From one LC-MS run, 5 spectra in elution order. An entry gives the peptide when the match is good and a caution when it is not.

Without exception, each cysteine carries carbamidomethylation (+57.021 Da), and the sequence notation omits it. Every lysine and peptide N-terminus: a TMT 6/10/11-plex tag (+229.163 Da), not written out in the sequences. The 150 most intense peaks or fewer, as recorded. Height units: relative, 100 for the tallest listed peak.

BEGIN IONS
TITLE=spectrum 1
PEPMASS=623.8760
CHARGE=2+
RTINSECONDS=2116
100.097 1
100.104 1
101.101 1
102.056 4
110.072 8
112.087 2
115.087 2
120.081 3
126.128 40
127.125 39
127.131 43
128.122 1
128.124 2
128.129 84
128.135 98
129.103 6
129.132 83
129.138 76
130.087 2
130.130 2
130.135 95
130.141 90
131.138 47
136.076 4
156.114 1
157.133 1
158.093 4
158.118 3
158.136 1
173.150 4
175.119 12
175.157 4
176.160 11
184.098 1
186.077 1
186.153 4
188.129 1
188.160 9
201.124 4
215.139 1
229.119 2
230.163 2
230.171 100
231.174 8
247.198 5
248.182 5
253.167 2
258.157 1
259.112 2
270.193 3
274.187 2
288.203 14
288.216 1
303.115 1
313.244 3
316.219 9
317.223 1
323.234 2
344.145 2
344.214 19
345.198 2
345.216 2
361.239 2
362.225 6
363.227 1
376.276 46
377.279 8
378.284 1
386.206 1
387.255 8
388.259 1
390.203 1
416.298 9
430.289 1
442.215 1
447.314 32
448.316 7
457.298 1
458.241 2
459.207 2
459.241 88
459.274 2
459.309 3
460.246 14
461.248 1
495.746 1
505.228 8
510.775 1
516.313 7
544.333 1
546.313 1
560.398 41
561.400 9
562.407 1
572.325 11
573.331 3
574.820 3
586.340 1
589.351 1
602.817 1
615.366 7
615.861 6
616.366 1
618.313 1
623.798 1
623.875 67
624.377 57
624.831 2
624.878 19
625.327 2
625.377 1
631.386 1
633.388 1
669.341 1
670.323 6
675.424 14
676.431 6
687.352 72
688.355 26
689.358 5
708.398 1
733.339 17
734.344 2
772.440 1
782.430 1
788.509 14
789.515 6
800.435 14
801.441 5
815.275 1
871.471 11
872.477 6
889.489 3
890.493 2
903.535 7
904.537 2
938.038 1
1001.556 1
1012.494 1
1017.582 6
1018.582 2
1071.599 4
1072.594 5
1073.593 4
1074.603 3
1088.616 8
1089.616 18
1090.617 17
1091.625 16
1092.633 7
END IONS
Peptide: NDIDIAK (prob. 0.50); NDIDLAK (prob. 0.50)
Labelled peaks, assuming the first: cleaved tag at 230.171; reporter at 128.135; reporter at 130.135; reporter at 130.141; b2 at 459.241; reporter at 128.129; reporter at 129.132; reporter at 129.138; b4 at 687.352; precursor^2+ at 623.875; precursor^2+ iso1 at 624.377; reporter at 131.138; y1 at 376.276; reporter at 127.131; y3 at 560.398; reporter at 126.128; reporter at 127.125; y2 at 447.314; b4 iso1 at 688.355; precursor^2+ iso2 at 624.878; b1 at 344.214; y4 at 675.424; b2 iso1 at 460.246; b5 at 800.435; y5 at 788.509; b3 at 572.325; b6 at 871.471; a1 at 316.219; y3 iso1 at 561.400; cleaved tag iso1 at 231.174; y1 iso1 at 377.279; y2 iso1 at 448.316; precursor-17^2+ at 615.366; y6 at 903.535; y5 iso1 at 789.515; b4-17 at 670.323; y4 iso1 at 676.431; b6 iso1 at 872.477; b5 iso1 at 801.441; b4 iso2 at 689.358; int DI-28 at 201.124; b3 iso1 at 573.331; b1 iso1 at 345.216; y6 iso1 at 904.537; int DID at 344.145; reporter at 128.124; int DI at 229.119; reporter at 130.130; a5 at 772.440; y3 iso2 at 562.407; a3 at 544.333; precursor^2+ iso3 at 625.377; b5-18 at 782.430; b2-17 at 442.215; reporter at 128.122; b4-18 at 669.341; b2 iso2 at 461.248; y2-17 at 430.289; y1 iso2 at 378.284; a1 iso1 at 317.223

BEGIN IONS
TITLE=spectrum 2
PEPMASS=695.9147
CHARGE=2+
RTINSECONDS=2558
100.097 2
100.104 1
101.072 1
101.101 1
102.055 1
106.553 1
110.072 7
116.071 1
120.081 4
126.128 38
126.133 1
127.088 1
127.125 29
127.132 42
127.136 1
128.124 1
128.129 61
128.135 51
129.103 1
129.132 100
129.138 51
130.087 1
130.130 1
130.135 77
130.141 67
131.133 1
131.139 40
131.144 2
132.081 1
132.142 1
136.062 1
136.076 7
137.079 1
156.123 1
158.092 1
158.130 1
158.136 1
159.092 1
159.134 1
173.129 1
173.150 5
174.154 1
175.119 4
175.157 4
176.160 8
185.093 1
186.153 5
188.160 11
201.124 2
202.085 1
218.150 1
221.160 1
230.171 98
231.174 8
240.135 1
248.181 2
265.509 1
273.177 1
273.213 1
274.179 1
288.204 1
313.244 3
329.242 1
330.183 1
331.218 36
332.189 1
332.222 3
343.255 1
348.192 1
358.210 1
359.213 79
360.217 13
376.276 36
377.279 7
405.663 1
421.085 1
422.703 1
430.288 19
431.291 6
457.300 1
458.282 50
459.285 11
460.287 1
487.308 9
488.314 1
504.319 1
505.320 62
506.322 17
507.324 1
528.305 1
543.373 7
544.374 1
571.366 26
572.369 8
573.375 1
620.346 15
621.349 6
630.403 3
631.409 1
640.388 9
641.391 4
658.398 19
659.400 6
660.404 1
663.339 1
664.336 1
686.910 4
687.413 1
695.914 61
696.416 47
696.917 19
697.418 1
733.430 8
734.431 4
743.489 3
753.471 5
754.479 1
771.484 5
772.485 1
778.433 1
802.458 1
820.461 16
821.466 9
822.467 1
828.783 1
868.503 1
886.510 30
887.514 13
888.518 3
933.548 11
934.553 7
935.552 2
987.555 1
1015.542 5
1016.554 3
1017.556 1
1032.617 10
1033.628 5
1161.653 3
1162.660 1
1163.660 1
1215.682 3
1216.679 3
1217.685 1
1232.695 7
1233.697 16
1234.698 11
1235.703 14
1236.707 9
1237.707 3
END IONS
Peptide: EVLSLDEK (prob. 0.99)
Molecular formula: C56[13C]8H109N11[15N]2O20
Precursor mass error: +2.0 ppm
Labelled peaks: reporter at 129.132; cleaved tag at 230.171; b1 at 359.213; reporter at 130.135; reporter at 130.141; y2 at 505.320; precursor^2+ at 695.914; reporter at 128.129; reporter at 128.135; reporter at 129.138; b2 at 458.282; precursor^2+ iso1 at 696.416; reporter at 127.132; reporter at 131.139; reporter at 126.128; y1 at 376.276; a1 at 331.218; b6 at 886.510; reporter at 127.125; b3 at 571.366; b4 at 658.398; precursor^2+ iso2 at 696.917; a2 at 430.288; y2 iso1 at 506.322; y5 at 820.461; y3 at 620.346; b1 iso1 at 360.217; b6 iso1 at 887.514; y6 at 933.548; b2 iso1 at 459.285; y7 at 1032.617; y2-18 at 487.308; y5 iso1 at 821.466; b4-18 at 640.388; y4 at 733.430; cleaved tag iso1 at 231.174; b3 iso1 at 572.369; a3 at 543.373; y6 iso1 at 934.553; y1 iso1 at 377.279; a2 iso1 at 431.291; y3 iso1 at 621.349; b4 iso1 at 659.400; b5-18 at 753.471; b5 at 771.484; y7 iso1 at 1033.628; b4-18 iso1 at 641.391; precursor-18^2+ at 686.910; y4 iso1 at 734.431; b6 iso2 at 888.518; a4 at 630.403; a1 iso1 at 332.222; a5 at 743.489; int LS at 201.124; reporter at 131.144; y6 iso2 at 935.552; immonium E at 102.055; reporter at 126.133; reporter at 128.124; reporter iso1 at 132.142; reporter at 131.133; b5-18 iso1 at 754.479; b5 iso1 at 772.485; y2-18 iso1 at 488.314; y4-18^2+ at 358.210; reporter at 130.130; precursor^2+ iso3 at 697.418; b2 iso2 at 460.287; a3 iso1 at 544.374; y5-18 at 802.458; b6-18 at 868.503; a4 iso1 at 631.409; precursor-18^2+ iso1 at 687.413; b4 iso2 at 660.404; y2 iso2 at 507.324; y5 iso2 at 822.467; reporter at 127.136; int LS-28 at 173.129; b3 iso2 at 573.375

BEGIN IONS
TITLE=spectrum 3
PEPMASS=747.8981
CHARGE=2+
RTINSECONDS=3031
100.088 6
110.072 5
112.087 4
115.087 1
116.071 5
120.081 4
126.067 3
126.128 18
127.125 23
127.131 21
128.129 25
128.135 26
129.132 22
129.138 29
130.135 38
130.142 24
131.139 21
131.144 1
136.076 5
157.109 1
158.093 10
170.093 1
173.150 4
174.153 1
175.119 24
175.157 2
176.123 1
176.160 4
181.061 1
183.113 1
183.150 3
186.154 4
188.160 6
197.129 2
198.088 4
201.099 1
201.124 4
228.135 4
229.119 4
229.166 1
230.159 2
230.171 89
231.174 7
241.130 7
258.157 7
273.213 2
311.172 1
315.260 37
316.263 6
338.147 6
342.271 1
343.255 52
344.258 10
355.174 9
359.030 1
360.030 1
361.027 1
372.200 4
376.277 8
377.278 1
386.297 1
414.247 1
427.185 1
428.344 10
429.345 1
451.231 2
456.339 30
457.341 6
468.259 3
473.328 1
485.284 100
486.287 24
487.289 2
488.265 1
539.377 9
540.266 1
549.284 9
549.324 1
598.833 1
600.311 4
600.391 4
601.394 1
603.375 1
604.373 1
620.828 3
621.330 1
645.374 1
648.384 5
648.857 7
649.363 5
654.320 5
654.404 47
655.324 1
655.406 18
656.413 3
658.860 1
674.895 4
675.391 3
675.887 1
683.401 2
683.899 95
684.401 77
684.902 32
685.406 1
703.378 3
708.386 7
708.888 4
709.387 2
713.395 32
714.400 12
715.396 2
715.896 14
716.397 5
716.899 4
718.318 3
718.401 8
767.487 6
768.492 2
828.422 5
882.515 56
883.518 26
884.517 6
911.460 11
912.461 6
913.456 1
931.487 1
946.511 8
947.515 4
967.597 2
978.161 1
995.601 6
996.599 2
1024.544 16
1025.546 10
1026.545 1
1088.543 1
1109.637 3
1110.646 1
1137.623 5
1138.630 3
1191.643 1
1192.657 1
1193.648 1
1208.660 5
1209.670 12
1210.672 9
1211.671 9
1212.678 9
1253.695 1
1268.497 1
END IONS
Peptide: LLM[+15.9949]DLDINM[+15.9949]R (prob. 0.98)
Molecular formula: C60[13C]4H112N15[15N]O20S2
Precursor mass error: +2.1 ppm
Labelled peaks: y4-64 at 485.284; cleaved tag at 230.171; b6-64 at 882.515; b1 at 343.255; b4-64 at 654.404; reporter at 130.135; a1 at 315.260; y6-64 at 713.395; b2 at 456.339; reporter at 129.138; b6-64 iso1 at 883.518; reporter at 128.135; reporter at 128.129; y4-64 iso1 at 486.287; reporter at 130.142; y1 at 175.119; reporter at 127.125; reporter at 129.132; reporter at 127.131; reporter at 131.139; b4-64 iso1 at 655.406; reporter at 126.128; precursor-64^2+ at 715.896; y6-64 iso1 at 714.400; a2 at 428.344; y1-17 at 158.093; b1 iso1 at 344.258; b3-64 at 539.377; y4 at 549.284; b4 at 718.401; b6 at 946.511; cleaved tag iso1 at 231.174; y2-64 at 258.157; b7-64 at 995.601; b2 iso1 at 457.341; b6-64 iso2 at 884.517; b5-64 at 767.487; a1 iso1 at 316.263; precursor-64^2+ iso1 at 716.397; y7-64 at 828.422; b6 iso1 at 947.515; precursor-64^2+ iso2 at 716.899; y5-64 at 600.311; y3-64 at 372.200; immonium R-17 at 112.087; b8-64 at 1109.637; b4-64 iso2 at 656.413; y4-64 iso2 at 487.289; b7-64 iso1 at 996.599; b5-64 iso1 at 768.492; b8-64 iso1 at 1110.646; y1-18 at 157.109; a2 iso1 at 429.345; y1 iso1 at 176.123; b3 at 603.375; y9-64 at 1088.543; reporter at 131.144

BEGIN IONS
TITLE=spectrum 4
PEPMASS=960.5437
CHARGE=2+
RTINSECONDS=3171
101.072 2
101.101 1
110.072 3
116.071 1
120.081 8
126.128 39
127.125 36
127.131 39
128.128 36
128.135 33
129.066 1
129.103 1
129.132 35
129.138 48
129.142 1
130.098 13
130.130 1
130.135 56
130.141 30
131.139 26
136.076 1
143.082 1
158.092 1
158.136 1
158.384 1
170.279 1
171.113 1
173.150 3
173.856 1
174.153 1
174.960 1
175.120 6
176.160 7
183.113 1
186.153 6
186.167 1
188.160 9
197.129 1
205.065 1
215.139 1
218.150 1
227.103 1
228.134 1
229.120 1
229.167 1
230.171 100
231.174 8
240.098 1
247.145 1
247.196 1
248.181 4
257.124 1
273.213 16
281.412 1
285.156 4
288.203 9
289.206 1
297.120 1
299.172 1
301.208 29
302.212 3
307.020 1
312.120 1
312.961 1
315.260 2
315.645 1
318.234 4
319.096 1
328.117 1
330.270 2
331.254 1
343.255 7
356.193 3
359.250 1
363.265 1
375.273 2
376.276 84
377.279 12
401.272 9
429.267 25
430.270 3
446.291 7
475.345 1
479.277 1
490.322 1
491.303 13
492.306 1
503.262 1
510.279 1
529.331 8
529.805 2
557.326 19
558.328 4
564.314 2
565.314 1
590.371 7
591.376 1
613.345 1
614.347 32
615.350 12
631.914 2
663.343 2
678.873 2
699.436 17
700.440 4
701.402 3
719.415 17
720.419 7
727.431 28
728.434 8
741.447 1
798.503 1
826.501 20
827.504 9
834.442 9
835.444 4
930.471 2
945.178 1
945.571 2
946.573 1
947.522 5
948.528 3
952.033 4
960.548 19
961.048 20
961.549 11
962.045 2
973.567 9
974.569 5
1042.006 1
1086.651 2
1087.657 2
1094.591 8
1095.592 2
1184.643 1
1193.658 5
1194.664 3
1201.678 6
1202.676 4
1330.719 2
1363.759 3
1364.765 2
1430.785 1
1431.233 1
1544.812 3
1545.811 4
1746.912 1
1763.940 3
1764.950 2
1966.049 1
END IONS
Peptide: AQQGIVFLDEVDK (prob. 0.99)
Molecular formula: C81[13C]8H144N18[15N]2O26
Precursor mass error: -2.1 ppm
Labelled peaks: cleaved tag at 230.171; y1 at 376.276; reporter at 130.135; reporter at 129.138; reporter at 127.131; reporter at 126.128; reporter at 127.125; reporter at 128.128; reporter at 129.132; reporter at 128.135; b4 at 614.347; reporter at 130.141; b1 at 301.208; b5 at 727.431; reporter at 131.139; b2 at 429.267; b6 at 826.501; precursor^2+ iso1 at 961.048; b3 at 557.326; precursor^2+ at 960.548; a5 at 699.436; y4 at 719.415; a1 at 273.213; y2 at 491.303; b4 iso1 at 615.350; y1 iso1 at 377.279; precursor^2+ iso2 at 961.549; b7 at 973.567; a2 at 401.272; b6 iso1 at 827.504; y5 at 834.442; immonium F at 120.081; a3 at 529.331; cleaved tag iso1 at 231.174; y7 at 1094.591; b5 iso1 at 728.434; y3 at 590.371; y4 iso1 at 720.419; b9 at 1201.678; y6 at 947.522; y8 at 1193.658; b7 iso1 at 974.569; b3 iso1 at 558.328; a5 iso1 at 700.440; precursor-17^2+ at 952.033; b9 iso1 at 1202.676; b12 iso1 at 1545.811; y5 iso1 at 835.444; y6 iso1 at 948.528; b1 iso1 at 302.212; y8 iso1 at 1194.664; b2 iso1 at 430.270; y4-18 at 701.402; b12 at 1544.812; y10 at 1363.759; immonium Q at 101.072; y10 iso1 at 1364.765; a7 at 945.571; b10 at 1330.719; precursor^2+ iso3 at 962.045; b8 iso1 at 1087.657; b8 at 1086.651; y7 iso1 at 1095.592; y3 iso1 at 591.376; int QQ at 257.124; b9-17 at 1184.643; int VF at 247.145; y1-17 at 359.250; y2 iso1 at 492.306; a7 iso1 at 946.573; int GI at 171.113; reporter at 129.142; int LD at 229.120; a6 at 798.503; reporter at 130.130; int QGI at 299.172

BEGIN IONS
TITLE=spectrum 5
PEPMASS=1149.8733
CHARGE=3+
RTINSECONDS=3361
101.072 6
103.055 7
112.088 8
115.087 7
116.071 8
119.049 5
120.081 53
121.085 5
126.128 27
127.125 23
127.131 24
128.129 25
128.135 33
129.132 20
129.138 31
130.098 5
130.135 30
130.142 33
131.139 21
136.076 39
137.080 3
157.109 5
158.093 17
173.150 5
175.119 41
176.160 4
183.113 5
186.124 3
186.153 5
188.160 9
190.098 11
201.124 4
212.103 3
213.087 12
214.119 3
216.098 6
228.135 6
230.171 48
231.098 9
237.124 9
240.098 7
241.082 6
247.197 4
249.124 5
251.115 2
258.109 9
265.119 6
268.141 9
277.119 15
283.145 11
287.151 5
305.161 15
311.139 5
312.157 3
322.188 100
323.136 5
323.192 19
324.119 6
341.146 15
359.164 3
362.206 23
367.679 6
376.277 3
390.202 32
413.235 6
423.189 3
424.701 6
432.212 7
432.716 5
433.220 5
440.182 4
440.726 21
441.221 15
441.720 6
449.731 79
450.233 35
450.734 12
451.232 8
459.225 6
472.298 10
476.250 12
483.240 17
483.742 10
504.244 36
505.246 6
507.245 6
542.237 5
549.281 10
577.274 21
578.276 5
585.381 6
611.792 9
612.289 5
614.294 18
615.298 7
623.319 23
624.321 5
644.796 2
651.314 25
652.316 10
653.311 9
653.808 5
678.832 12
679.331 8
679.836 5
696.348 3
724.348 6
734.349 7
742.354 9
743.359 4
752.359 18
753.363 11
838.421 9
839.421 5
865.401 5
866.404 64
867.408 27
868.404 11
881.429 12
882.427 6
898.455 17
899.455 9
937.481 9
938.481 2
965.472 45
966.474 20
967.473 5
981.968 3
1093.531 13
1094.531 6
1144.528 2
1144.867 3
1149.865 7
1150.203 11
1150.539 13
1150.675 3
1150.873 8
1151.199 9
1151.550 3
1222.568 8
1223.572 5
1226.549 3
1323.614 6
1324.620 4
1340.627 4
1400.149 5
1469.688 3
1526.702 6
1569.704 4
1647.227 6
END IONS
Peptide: CNFTNVQETYFEVTELTEDQRYEFR (prob. 0.99)
Molecular formula: C149[13C]4H224N37[15N]O51S
Precursor mass error: +1.5 ppm
Labelled peaks: y2 at 322.188; y6^2+ at 449.731; b5 at 866.404; immonium F at 120.081; cleaved tag at 230.171; b6 at 965.472; y1 at 175.119; immonium Y at 136.076; b2 at 504.244; y6^2+ iso1 at 450.233; reporter at 130.142; reporter at 128.135; b1 at 390.202; reporter at 129.138; reporter at 130.135; b5 iso1 at 867.408; reporter at 126.128; reporter at 128.129; b3 at 651.314; reporter at 127.131; a1 at 362.206; a3 at 623.319; reporter at 127.125; int QRYE at 577.274; y6-18^2+ at 440.726; reporter at 131.139; b6 iso1 at 966.474; reporter at 129.132; y2 iso1 at 323.192; y4 at 614.294; b4 at 752.359; y1-17 at 158.093; y6 at 898.455; y2-17 at 305.161; y6-17^2+ at 441.221; int FE at 277.119; b7 at 1093.531; int ET-18 at 213.087; y6^2+ iso2 at 450.734; a2 at 476.250; y10^2+ at 678.832; y6-17 at 881.429; int YF-28 at 283.145; b4 iso1 at 753.363; b5 iso2 at 868.404; b3 iso1 at 652.316; a6 at 937.481; int QE at 258.109; int ET at 231.098; y6 iso1 at 899.455; int TY-28 at 237.124; y6^2+ iso3 at 451.232; b8 at 1222.568; immonium R-17 at 112.088; y10^2+ iso1 at 679.331; b4-18 at 734.349; y4 iso1 at 615.298; int QE-18 at 240.098; int TY at 265.119; b7 iso1 at 1094.531; int TN at 216.098; b9 at 1323.614; y7^2+ at 507.245; b2 iso1 at 505.246; y6-17 iso1 at 882.427; int VQ at 228.135; y6-17^2+ iso1 at 441.720; immonium Q at 101.072; int YF at 311.139; y3-18 at 433.220; y10^2+ iso2 at 679.836; immonium F iso1 at 121.085; int FT at 249.124; b8 iso1 at 1223.572; y1-18 at 157.109; a3 iso1 at 624.321; int VT-18 at 183.113; int QRYE iso1 at 578.276; b6 iso2 at 967.473; int VT at 201.124; b9 iso1 at 1324.620; int YFE at 440.182; int NV at 214.119; y9-17 at 1226.549; int NV-28 at 186.124; immonium Y iso1 at 137.080; a6 iso1 at 938.481

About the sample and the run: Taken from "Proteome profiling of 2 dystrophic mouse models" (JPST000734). organism=Mus musculus. The enzyme used for digestion was trypsin. Instrument used: Q Exactive. Fragmentation used: HCD.